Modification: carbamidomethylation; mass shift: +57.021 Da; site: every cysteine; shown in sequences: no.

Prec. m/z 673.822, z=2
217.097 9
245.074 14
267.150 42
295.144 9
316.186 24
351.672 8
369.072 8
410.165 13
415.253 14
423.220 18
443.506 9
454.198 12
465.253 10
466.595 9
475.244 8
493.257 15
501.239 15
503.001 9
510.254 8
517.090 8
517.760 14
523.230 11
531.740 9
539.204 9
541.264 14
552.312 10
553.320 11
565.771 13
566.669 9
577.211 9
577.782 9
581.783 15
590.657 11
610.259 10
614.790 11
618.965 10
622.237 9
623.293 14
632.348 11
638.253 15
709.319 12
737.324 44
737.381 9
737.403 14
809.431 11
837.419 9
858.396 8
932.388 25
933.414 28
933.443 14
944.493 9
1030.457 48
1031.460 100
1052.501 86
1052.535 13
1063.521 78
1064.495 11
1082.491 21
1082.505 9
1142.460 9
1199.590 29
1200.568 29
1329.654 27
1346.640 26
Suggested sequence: FFDEAGQHVPVT
Match confidence: 99%
Mods: none
Theoretical neutral mass: 1345.6303 Da
Intensity explained: 36%
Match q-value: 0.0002
Protein match: Large ribosomal subunit protein uL3 (rplC, Q9A8V3)
Protein positions: 20-31
Precursor neutral mass: 1345.629 Da
Peptide ends: one end was not made by the enzyme
Residues the ladder does not order: G6-Q7, P10-T12
Interpreted peaks: 267.150 (a2) | 295.144 (b2) | 316.186 (y3) | 410.165 (b3) | 415.253 (y4) | 539.204 (b4) | 552.312 (y5) | 610.259 (b5) | 737.403 (y7) | 932.388 (b8) | 1031.460 (b9) | 1052.501 (y10) | 1199.590 (y11) | 1346.640 (prec)

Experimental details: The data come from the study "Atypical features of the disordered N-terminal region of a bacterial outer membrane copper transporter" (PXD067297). Material from Caulobacter vibrioides NA1000 was analysed. Recorded for this sample: strain: NA1000; medium: PYE. The proteins underwent trypsin digestion. Instrument: timsTOF Pro.